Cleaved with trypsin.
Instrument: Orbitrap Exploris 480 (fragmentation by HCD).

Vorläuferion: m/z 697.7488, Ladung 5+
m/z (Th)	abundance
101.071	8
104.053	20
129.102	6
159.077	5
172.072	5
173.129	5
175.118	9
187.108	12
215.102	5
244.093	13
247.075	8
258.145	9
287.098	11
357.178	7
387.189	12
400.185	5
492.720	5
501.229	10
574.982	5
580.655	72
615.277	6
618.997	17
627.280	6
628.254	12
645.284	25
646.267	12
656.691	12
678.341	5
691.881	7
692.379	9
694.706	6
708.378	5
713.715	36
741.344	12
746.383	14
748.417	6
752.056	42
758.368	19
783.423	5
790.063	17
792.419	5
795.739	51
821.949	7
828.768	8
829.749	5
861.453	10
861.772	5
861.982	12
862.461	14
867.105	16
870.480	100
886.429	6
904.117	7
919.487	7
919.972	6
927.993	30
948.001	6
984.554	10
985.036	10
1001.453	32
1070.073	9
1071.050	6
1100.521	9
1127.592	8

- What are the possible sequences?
  TGVESGNIQDVMDGNLDPFIEAMLRGHKRER
Reliability: 0.99
Alternative assignments: -

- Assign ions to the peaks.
    175.118 y1
  691.881 y11++
  748.417 y12++
  821.949 y13++
  870.480 y14++
  580.655 y14+++
  927.993 y15++
  618.997 y15+++
  656.691 y16+++
  694.706 y17+++
  1070.073 y18++
  713.715 y18+++
  1127.592 y19++
  752.056 y19+++
  795.739 y20+++
  828.768 y21+++
  867.105 y22+++
  159.077 b2
  258.145 b3
  387.189 b4
  645.284 b7
  758.368 b8
  886.429 b9
  1001.453 b10
  1100.521 b11
  919.487 y15-NH3++
  627.280 b7-H2O
  628.254 b7-NH3
  741.344 b8-NH3
  172.072 internal-GN
  187.108 internal-DV-CO
  215.102 internal-DV
  244.093 internal-QD
  247.075 internal-MD
  287.098 internal-DGN
  357.178 internal-IQD
  400.185 internal-DGNL
  101.071 imm(Q)
  104.053 imm(M)
  692.379 y11++ M+1

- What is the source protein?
  Peptide chain release factor 2 (prfB, B2UMD9), residues 299 to 329.

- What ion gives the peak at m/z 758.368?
  That peak, m/z 758.368, is b8: the first 8 residues (TGVESGNI), charge 1+.